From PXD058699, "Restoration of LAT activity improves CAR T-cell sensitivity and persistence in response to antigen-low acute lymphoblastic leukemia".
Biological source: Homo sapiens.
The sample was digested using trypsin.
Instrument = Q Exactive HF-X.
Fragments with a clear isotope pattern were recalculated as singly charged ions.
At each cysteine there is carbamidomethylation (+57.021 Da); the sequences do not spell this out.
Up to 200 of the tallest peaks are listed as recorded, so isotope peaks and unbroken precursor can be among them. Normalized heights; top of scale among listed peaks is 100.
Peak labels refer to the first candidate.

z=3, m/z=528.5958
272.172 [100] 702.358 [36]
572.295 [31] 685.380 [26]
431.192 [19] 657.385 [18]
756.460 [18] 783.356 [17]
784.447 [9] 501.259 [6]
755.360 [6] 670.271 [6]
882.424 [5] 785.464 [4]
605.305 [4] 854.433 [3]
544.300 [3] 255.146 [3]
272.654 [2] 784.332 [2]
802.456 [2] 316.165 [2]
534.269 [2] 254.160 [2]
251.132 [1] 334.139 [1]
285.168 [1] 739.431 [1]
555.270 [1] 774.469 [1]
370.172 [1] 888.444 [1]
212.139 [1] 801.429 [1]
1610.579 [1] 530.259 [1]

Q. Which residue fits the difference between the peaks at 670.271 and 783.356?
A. That is a gap of 113.085, so it matches leucine or isoleucine (L/I) (residue mass 113.084).

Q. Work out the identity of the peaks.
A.
  272.172 y2 +PR
  534.269 y4 +FD
  605.305 y5 +A
  702.358 y6 +P
  801.429 y7 +V
  285.168 b2 +RQ
  670.271 b5 +FS[Phospho]A
  783.356 b6 +L
  882.424 b7 +V
  254.160 y2-H2O
  255.146 y2-NH3
  370.172 y3-NH3
  501.259 b4-H3PO4
  251.132 b4-H3PO4++
  572.295 b5-H3PO4
  685.380 b6-H3PO4
  784.447 b7-H3PO4
  755.360 a6
  854.433 a7
  316.165 int. PAF
  334.139 int. AFD
  431.192 int. PAFD

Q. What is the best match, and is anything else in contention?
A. {"RQFS[Phospho]ALVPAFDPR": "99%"}